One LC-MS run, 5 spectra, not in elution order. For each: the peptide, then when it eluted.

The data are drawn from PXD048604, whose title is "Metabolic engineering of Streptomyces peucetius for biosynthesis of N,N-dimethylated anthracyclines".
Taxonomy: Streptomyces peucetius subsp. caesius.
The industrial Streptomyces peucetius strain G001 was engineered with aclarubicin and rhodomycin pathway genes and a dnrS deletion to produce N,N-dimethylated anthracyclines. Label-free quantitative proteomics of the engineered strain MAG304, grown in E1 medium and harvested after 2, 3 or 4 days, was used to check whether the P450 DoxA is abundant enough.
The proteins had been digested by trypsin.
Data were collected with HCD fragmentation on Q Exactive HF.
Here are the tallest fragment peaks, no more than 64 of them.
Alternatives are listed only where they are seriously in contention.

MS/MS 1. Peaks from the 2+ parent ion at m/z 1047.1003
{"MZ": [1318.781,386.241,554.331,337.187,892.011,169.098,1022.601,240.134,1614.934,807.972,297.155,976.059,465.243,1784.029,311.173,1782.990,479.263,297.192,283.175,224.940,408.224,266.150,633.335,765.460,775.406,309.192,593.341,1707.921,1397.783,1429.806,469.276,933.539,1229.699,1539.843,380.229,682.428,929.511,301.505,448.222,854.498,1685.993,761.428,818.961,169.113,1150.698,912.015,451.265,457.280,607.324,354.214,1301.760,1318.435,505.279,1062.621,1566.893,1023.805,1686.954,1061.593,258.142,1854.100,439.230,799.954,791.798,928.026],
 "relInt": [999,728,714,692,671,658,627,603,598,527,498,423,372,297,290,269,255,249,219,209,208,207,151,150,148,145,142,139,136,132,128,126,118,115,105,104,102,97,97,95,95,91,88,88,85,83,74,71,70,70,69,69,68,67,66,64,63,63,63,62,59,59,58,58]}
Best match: AAPAPAPAQPAKPAATKPAPAAK
Match confidence: almost certain, 99%
Fragment annotation: 1318.781 y14 | 386.241 y4 | 554.331 y6 | 337.187 internal APAP | 892.011 y19++ | 169.098 internal AP | 1022.601 y11 | 240.134 b3 | 1614.934 y17 | 807.972 y17++ | 297.155 internal PAQ | 976.059 y21++ | 465.243 internal PAPAQ | 311.173 b4 | 479.263 b6 | 297.192 internal PAK | 283.175 a4 | 408.224 b5 | 266.150 internal PAP | 765.460 y8-H2O | 775.406 b9 | 593.341 internal PAQPAK | 1429.806 y15-NH3 | 469.276 internal PAATK | 1539.843 b17 | 380.229 a5 | 682.428 y7 | 929.511 b21-H2O++ | 854.498 y9 | 1685.993 y18 | 761.428 b17-H2O++ | 818.961 b18++ | 1150.698 y12 | 451.265 a6 | 457.280 y5 | 1301.760 y14-NH3 | 505.279 internal PAPAPA
Retention time: 20.4 min

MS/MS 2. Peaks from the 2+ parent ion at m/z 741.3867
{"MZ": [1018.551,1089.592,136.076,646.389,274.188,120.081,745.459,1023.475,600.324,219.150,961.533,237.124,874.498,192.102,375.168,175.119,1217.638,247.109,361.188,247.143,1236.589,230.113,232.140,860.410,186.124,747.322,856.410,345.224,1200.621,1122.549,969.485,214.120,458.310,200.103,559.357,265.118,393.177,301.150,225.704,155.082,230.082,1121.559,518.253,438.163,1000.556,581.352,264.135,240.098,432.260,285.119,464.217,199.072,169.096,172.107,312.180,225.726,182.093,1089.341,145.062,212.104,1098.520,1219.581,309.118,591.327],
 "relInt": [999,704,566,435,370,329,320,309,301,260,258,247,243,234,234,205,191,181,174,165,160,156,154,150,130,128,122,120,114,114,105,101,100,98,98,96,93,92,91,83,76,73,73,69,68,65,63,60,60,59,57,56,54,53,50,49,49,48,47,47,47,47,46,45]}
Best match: YTQAGSEVSTLLGR
Match confidence: almost certain, 99%
Fragment annotation: 1018.551 y10 | 1089.592 y11 | 136.076 immonium Y | 646.389 y6 | 745.459 y7 | 600.324 y12-H2O++ | 961.533 y9 | 237.124 a2 | 874.498 y8 | 375.168 b3-H2O | 175.119 y1 | 1217.638 y12 | 247.109 b2-H2O | 230.113 internal TQ | 232.140 y2 | 345.224 y3 | 1200.621 y12-NH3 | 458.310 y4 | 200.103 internal QA | 559.357 y5 | 265.118 b2 | 393.177 b3 | 301.150 internal TQA | 1000.556 y10-H2O | 464.217 b4 | 172.107 internal QA-CO | 145.062 internal GS | 212.104 internal TQ-H2O
Retention time: 44.5 min

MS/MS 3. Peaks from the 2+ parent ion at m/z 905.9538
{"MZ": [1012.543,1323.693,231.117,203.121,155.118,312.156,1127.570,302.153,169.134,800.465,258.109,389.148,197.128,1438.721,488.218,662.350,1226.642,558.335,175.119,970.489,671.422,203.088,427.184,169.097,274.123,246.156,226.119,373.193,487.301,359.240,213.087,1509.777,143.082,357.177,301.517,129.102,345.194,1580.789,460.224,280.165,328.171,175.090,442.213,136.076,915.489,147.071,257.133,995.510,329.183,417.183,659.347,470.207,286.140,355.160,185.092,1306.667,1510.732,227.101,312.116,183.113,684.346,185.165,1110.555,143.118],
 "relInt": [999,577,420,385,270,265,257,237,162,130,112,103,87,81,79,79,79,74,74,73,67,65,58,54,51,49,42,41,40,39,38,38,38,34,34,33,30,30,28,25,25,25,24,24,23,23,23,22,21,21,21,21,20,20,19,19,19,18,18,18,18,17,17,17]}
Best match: VMAADPVDPDELAQLAR
Match confidence: almost certain, 99%
Fragment annotation: 1012.543 y9 | 1323.693 y12 | 231.117 b2 | 203.121 a2 | 312.156 internal DPV | 1127.570 y10 | 302.153 b3 | 169.134 internal PV-CO | 800.465 y7 | 258.109 internal AAD | 389.148 internal MAAD | 197.128 internal PV | 1438.721 y13 | 488.218 b5 | 662.350 y12++ | 1226.642 y11 | 558.335 y5 | 175.119 y1 | 671.422 y6 | 427.184 internal DPVD | 274.123 internal MAA | 246.156 y2 | 373.193 b4 | 487.301 y4 | 359.240 y3 | 213.087 internal DP | 143.082 internal AA | 345.194 a4 | 1580.789 y15 | 460.224 a5 | 915.489 y8 | 995.510 y9-NH3 | 470.207 b5-H2O | 355.160 internal AADP | 185.092 internal DP-CO | 1306.667 y12-NH3 | 684.346 b7 | 1110.555 y10-NH3
Retention time: 55.6 min

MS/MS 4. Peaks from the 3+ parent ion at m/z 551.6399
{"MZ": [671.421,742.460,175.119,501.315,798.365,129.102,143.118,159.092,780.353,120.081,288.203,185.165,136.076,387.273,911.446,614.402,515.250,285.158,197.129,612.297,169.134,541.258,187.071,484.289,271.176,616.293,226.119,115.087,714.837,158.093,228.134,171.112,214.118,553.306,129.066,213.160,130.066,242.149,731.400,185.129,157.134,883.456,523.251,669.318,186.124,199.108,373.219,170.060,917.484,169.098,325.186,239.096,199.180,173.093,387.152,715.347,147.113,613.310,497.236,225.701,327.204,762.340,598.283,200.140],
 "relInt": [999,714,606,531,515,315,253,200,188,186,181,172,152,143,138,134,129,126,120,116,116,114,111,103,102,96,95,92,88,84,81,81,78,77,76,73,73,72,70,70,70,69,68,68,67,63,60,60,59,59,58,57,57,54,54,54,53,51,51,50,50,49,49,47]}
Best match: (-17.03)-QATKEAGEIAGLNVLR
Match confidence: almost certain, 99%
Fragment annotation: 671.421 y6 | 742.460 y7 | 175.119 y1 | 501.315 y4 | 798.365 b8 | 143.118 internal GL-CO | 780.353 b8-H2O | 288.203 y2 | 185.165 internal VL-CO | 387.273 y3 | 911.446 b9 | 614.402 y5 | 285.158 internal GLN | 612.297 b6 | 541.258 b5 | 187.071 internal GE | 484.289 y4-NH3 | 271.176 y2-NH3 | 158.093 y1-NH3 | 228.134 internal LN | 171.112 internal GL | 214.118 internal NV | 129.066 internal AG | 213.160 internal VL | 242.149 internal IAG | 185.129 internal IA | 157.134 internal IA-CO | 883.456 a9 | 523.251 b5-H2O | 669.318 b7 | 186.124 internal NV-CO | 173.093 internal AT | 387.152 internal EAGE | 327.204 internal LNV | 200.140 internal LN-CO
Retention time: 50.3 min

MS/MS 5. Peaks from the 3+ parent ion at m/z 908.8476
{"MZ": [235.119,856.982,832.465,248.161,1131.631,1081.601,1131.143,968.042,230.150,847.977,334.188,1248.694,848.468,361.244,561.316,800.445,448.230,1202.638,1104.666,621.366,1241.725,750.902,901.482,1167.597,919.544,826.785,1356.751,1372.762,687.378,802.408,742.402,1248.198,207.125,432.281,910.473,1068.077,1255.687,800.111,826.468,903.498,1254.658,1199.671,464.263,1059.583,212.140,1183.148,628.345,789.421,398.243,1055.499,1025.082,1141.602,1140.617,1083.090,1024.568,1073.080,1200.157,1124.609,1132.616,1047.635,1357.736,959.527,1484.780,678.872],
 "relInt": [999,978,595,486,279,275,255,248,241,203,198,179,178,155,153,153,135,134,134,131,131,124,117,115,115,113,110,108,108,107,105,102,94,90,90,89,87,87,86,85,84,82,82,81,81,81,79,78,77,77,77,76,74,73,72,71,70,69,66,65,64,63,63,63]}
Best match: TKPHVNIGTIGHIDHGKTTLTAAITK
Match confidence: almost certain, 99%
Fragment annotation: 235.119 internal PH | 832.465 y16++ | 248.161 y2 | 1081.601 y21++ | 1131.143 y22++ | 968.042 y19++ | 230.150 b2 | 334.188 internal PHV | 1248.694 y24++ 13C | 361.244 y3 | 561.316 internal PHVNI | 800.445 y23+++ 13C | 448.230 internal PHVN | 1104.666 y11 | 621.366 y12++ | 1241.725 y12 | 919.544 y9 | 1356.751 y13 | 802.408 b15-NH3++ | 742.402 b14++ | 1248.198 y24++ | 207.125 internal PH-CO | 432.281 y4 | 1255.687 b12 | 800.111 y23+++ | 903.498 b17++ | 1199.671 y23++ | 464.263 b4 | 212.140 b2-H2O | 628.345 b12++ | 1024.568 y20++ | 1073.080 y21-NH3++ | 1047.635 y10 | 959.527 y19-NH3++ | 678.872 y13++
Retention time: 35.2 min